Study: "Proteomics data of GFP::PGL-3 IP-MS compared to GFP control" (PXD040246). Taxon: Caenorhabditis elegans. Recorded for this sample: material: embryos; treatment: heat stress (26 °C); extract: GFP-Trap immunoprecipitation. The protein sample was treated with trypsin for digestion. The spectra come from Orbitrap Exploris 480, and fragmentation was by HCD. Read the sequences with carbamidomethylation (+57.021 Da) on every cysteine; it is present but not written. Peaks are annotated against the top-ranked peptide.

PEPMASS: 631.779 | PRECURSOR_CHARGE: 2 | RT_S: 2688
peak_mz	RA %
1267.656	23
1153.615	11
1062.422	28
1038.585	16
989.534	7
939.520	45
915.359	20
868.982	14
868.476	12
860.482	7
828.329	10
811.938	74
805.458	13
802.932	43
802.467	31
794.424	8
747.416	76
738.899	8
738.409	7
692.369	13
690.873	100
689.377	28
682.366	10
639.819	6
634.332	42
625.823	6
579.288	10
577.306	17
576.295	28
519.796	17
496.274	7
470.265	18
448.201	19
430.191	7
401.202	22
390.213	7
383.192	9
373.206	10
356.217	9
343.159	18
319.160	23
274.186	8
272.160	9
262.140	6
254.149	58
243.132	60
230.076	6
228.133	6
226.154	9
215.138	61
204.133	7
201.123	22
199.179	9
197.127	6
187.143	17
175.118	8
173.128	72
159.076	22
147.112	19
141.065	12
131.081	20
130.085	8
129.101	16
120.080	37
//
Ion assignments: 147.112 y1, 204.133 y2, 390.213 y3, 828.329 y6, 915.359 y7, 1062.422 y8, 201.123 b2, 129.101 y1-H2O, 130.085 y1-NH3, 173.128 a2, 120.080 Imm-F
Peptide call: SIFSCDYWGK
Probability: 0.99
Not ruled out: none
Modified residues: only the fixed ones
Chemical formula: C58H79N13O17S
Matched intensity: 18%
Bonds covered: 6 of 9
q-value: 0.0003
Source protein: EGF-like domain-containing protein (gldi-2, Q7JP80)
Species: Caenorhabditis elegans
Precursor neutral mass: 1261.543 Da